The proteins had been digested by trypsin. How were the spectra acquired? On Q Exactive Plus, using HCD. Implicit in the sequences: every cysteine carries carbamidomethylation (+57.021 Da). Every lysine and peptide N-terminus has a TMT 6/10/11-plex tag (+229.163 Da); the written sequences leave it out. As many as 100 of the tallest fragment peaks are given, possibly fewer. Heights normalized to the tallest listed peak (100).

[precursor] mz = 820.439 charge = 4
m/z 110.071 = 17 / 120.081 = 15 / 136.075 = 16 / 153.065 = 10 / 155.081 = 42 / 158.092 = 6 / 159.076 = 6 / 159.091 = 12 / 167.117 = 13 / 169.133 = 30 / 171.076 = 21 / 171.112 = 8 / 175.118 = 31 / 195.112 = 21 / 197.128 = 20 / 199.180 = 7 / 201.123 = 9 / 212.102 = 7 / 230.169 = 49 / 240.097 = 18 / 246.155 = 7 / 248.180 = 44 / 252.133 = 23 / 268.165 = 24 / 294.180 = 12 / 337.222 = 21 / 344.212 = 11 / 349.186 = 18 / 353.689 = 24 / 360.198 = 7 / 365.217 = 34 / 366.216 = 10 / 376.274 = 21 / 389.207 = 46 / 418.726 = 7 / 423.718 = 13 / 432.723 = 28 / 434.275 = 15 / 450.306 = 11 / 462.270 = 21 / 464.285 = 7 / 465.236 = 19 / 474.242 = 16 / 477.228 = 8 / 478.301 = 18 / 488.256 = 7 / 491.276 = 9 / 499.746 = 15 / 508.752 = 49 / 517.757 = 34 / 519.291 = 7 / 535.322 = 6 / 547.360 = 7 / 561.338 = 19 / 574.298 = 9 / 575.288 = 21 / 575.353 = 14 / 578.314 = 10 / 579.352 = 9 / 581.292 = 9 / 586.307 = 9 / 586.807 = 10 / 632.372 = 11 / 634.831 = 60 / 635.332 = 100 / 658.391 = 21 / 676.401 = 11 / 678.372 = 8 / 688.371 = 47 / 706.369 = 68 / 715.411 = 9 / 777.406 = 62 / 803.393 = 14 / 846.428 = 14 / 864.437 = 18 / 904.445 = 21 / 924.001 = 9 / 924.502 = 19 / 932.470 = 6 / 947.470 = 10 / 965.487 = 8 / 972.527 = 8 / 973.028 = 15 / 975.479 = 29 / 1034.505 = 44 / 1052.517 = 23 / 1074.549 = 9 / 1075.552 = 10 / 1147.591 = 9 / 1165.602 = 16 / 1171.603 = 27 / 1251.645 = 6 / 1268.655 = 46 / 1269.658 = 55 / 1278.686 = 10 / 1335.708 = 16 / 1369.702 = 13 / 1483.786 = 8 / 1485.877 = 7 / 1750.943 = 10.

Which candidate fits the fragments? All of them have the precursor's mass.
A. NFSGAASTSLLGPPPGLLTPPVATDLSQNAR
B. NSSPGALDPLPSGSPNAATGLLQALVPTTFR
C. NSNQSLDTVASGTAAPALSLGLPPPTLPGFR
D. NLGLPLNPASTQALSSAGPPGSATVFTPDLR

The peptide is NFSGAASTSLLGPPPGLLTPPVATDLSQNAR (A). In terms of matched b and y ions, the counts are 29 for A, 4 for B, 4 for C and 2 for D.

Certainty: high, 99%
Peak assignments: {"175.118": "y1+", "246.155": "y2+", "360.198": "y3+", "488.256": "y4+", "575.288": "y5+", "688.371": "y6+", "803.393": "y7+", "904.445": "y8+", "975.479": "y9+", "1074.549": "y10+", "1171.603": "y11+", "586.307": "y11++", "1268.655": "y12+", "634.831": "y12++", "1369.702": "y13+", "924.001": "y18++", "972.527": "y19++", "344.212": "b1+", "491.276": "b2+", "578.314": "b3+", "635.332": "b4+", "706.369": "b5+", "777.406": "b6+", "864.437": "b7+", "965.487": "b8+", "1052.517": "b9+", "1165.602": "b10+", "1278.686": "b11+", "1335.708": "b12+", "158.092": "y1-NH3+", "846.428": "b7-H2O+", "947.470": "b8-H2O+", "1034.505": "b9-H2O+", "1147.591": "b10-H2O+", "678.372": "a5+", "155.081": "int(GP)", "159.076": "int(AS)", "167.117": "int(PP-CO)", "169.133": "int(PV-CO)", "171.112": "int(LG)", "195.112": "int(PP)", "197.128": "int(PV)", "201.123": "int(SL)", "252.133": "int(GPP)", "268.165": "int(LGP)", "294.180": "int(PPV)", "349.186": "int(GPPP)", "365.217": "int(LGPP)", "462.270": "int(PPPGL)", "478.301": "int(PPGLL)", "575.353": "int(PPPGLL)", "579.352": "int(PPGLLT)", "581.292": "int(PPVATD)", "120.081": "imm. F", "230.169": "intact tag", "586.807": "y11++ isotope", "924.502": "y18++ isotope", "973.028": "y19++ isotope", "1075.552": "y10+ isotope", "1269.658": "y12+ isotope"}